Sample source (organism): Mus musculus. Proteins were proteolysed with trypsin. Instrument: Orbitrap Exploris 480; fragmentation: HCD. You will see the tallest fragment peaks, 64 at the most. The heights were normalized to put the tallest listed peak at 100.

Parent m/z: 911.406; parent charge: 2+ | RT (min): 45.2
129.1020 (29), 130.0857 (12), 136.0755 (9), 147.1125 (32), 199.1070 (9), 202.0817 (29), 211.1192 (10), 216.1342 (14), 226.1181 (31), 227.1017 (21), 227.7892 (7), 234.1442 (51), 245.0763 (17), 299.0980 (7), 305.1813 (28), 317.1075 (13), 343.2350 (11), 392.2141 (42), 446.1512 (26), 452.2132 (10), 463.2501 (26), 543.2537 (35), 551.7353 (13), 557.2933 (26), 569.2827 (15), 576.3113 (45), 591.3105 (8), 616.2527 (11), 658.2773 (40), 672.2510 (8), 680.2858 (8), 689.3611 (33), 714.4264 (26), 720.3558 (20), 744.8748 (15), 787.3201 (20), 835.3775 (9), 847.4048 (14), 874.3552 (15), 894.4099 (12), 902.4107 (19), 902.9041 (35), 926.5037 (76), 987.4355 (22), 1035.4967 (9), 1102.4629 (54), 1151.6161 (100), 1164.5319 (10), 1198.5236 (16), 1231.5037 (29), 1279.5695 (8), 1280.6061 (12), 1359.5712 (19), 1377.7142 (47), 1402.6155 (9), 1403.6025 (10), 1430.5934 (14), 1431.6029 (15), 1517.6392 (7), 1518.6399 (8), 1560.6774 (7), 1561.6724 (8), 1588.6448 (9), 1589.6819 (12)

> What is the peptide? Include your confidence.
{"AREADDESLDEQASASK": 0.99}

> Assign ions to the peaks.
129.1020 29 y1-H2O
130.0857 12 y1-NH3
136.0755 9 ?
147.1125 32 y1
199.1070 9 ?
202.0817 29 ?
211.1192 10 b2-NH3
216.1342 14 y2-H2O
226.1181 31 ?
227.1017 21 ?
227.7892 7 ?
234.1442 51 y2
245.0763 17 DE internal
299.0980 7 ?
305.1813 28 y3
317.1075 13 ?
343.2350 11 ?
392.2141 42 y4
446.1512 26 ?
452.2132 10 ?
463.2501 26 y5
543.2537 35 b5
551.7353 13 b10²⁺
557.2933 26 ?
569.2827 15 ?
576.3113 45 ?
591.3105 8 y6
616.2527 11 b11²⁺
658.2773 40 b6
672.2510 8 ?
680.2858 8 b12²⁺
689.3611 33 ?
714.4264 26 ?
720.3558 20 y7
744.8748 15 ?
787.3201 20 b7
835.3775 9 y8
847.4048 14 ?
874.3552 15 b8
894.4099 12 ?
902.4107 19 precursor-H2O²⁺
902.9041 35 precursor-NH3²⁺
926.5037 76 ?
987.4355 22 b9
1035.4967 9 y10
1102.4629 54 b10
1151.6161 100 ?
1164.5319 10 y11
1198.5236 16 ?
1231.5037 29 b11
1279.5695 8 y12
1280.6061 12 ?
1359.5712 19 b12
1377.7142 47 ?
1402.6155 9 ?
1403.6025 10 ?
1430.5934 14 b13
1431.6029 15 b13 13C
1517.6392 7 b14
1518.6399 8 b14 13C
1560.6774 7 a15
1561.6724 8 a15 13C
1588.6448 9 b15
1589.6819 12 ?

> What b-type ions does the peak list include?
b5, b6, b7, b8, b9, b10, b11, b12, b13, b14 and b15.

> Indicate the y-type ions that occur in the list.
y1, y2, y3, y4, y5, y6, y7, y8, y10, y11 and y12.

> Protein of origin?
Cdc42 effector protein 4 (Cdc42ep4, Q9JM96), residues 57 to 73.